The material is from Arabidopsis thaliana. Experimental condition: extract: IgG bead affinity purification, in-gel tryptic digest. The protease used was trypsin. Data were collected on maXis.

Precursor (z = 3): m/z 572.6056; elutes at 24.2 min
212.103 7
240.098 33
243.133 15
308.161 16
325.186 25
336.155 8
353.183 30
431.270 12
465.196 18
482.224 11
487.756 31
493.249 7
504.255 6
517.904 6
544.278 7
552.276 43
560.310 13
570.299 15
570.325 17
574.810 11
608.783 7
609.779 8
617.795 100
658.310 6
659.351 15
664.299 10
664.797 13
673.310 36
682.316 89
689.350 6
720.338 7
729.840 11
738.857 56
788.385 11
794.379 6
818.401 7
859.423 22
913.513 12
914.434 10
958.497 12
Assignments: y3 +QKR (431.270); y4 +E (560.310); y5 +E (689.350); y6 +E (818.401); y7^2+ +R (487.756); y8^2+ +E (552.276); y9^2+ +M (617.795); y10^2+ +E (682.316); y11^2+ +L (738.857); b2 +(pyro)-QQ (240.098); b3 +L (353.183); b4 +E (482.224); y9-H2O^2+ (608.783); y10-H2O^2+ (673.310); y12-NH3^2+ (794.379); b3-NH3 (336.155); b4-NH3 (465.196); a2 (212.103); a3 (325.186); internal LE (243.133)
Top hit: (pyro)-QQLEMEREEEQKR (confidence 99%)
Elemental formula: C69H114N22O27S
Theoretical neutral mass: 1714.7944 Da
Share of listed intensity explained: 71%
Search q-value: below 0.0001
Neutral mass: 1714.795 Da
Residues the ladder does not order: Q1-Q2, Q11-R13